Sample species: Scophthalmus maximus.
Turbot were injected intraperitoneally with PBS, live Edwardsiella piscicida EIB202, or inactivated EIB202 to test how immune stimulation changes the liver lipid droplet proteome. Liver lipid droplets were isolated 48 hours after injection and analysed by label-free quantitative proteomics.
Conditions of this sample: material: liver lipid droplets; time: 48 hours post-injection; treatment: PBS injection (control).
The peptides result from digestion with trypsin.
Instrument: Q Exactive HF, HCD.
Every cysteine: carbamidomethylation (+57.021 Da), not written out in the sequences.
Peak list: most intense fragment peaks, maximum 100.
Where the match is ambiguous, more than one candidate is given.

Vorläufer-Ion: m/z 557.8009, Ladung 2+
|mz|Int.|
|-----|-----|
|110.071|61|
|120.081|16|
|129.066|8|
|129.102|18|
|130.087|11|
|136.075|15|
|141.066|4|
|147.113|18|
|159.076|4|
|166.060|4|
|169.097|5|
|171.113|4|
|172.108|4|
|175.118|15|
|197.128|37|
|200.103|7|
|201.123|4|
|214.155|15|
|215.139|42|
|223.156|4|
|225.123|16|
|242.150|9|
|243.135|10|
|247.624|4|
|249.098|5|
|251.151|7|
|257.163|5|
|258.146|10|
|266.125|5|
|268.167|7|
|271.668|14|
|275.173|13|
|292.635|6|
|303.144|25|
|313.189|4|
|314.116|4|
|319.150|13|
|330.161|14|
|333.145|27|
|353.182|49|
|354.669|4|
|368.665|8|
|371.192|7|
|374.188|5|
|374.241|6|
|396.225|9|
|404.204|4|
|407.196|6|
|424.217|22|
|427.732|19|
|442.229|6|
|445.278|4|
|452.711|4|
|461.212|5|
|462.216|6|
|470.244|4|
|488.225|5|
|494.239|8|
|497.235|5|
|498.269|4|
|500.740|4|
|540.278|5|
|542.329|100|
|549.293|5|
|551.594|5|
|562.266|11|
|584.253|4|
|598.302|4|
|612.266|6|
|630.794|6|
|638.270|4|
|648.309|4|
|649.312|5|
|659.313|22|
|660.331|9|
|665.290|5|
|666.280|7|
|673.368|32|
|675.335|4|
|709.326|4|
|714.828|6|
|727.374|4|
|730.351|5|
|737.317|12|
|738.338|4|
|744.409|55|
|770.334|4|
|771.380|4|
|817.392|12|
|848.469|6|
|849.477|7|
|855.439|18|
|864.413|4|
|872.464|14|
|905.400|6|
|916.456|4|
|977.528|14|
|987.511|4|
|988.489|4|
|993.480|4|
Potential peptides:
1. ELQAMPAVQK 99%
Monoisotopic mass: 1113.5852 Da | Explained intensity: 48% | Bond coverage: 8 of 9
Peak identities:
- 147.113: y1
- 275.173: y2
- 374.241: y3
- 445.278: y4
- 542.329: y5
- 271.668: y5^2
- 673.368: y6
- 744.409: y7
- 872.464: y8
- 243.135: b2
- 371.192: b3
- 442.229: b4
- 129.102: y1-H2O
- 130.087: y1-NH3
- 257.163: y2-H2O
- 258.146: y2-NH3
- 727.374: y7-NH3
- 855.439: y8-NH3
- 225.123: b2-H2O
- 353.182: b3-H2O
- 424.217: b4-H2O
- 215.139: a2
- 549.293: prec-NH3^2
- 169.097: int(PA)
- 171.113: int(AV)
- 172.108: int(QA-CO)
- 200.103: int(QA)
- 214.155: int(LQ-CO)
- 242.150: int(LQ)
- 268.167: int(PAV)
- 313.189: int(LQA)
- 396.225: int(PAVQ)